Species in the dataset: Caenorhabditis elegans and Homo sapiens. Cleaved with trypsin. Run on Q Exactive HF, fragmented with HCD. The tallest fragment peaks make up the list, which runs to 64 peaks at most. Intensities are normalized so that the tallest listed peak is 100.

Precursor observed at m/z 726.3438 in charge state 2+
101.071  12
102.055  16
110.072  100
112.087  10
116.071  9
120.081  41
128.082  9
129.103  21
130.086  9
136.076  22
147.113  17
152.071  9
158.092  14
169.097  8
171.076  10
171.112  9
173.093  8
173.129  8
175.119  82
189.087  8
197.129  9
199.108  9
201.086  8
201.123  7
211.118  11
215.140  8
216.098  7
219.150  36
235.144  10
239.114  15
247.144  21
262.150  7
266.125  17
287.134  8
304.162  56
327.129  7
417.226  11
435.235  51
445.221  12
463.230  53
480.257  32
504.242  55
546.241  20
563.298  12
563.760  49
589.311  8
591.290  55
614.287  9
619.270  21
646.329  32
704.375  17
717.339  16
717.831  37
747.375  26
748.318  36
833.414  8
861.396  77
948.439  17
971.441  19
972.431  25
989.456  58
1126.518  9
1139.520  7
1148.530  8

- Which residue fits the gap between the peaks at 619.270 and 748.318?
  A difference of 129.048 is observed; it matches glutamate (E), residue mass 129.043.

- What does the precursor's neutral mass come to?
  Evaluating 2 × (m/z − 1.00728) gives 1450.673 Da.

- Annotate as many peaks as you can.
  110.072 = immonium H; 175.119 = y1; 861.396 = y7; 989.456 = y8; 304.162 = y2; 504.242 = y4; 591.290 = b5; 463.230 = b4; 435.235 = a4; 563.760 = y9++; 717.831 = parent-NH3++; 748.318 = y6; 480.257 = internal-LTHQ; 972.431 = y8-NH3; 619.270 = y5; 971.441 = y8-H2O; 948.439 = b8; 266.125 = internal-HQ; 704.375 = b6; 102.055 = immonium E; 717.339 = parent-H2O++; 239.114 = internal-TH; 158.092 = y1-NH3; 445.221 = b4-H2O; 563.298 = a5; 101.071 = immonium Q; 211.118 = internal-TH-CO; 112.087 = immonium R-NH3; 197.129 = a2; 614.287 = y10++; 1126.518 = y9; 201.086 = internal-AE; 287.134 = y2-NH3; 833.414 = b7; 173.093 = internal-AE-CO; 1148.530 = b10; 215.140 = internal-LT

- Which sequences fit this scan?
  (pyro)-QLTHQLEDAEER (prob. 0.99)

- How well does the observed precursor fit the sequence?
  The error is +2.9 ppm, given a calculated m/z of 726.3417.

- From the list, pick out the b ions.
  b4, b5, b6, b7, b8 and b10.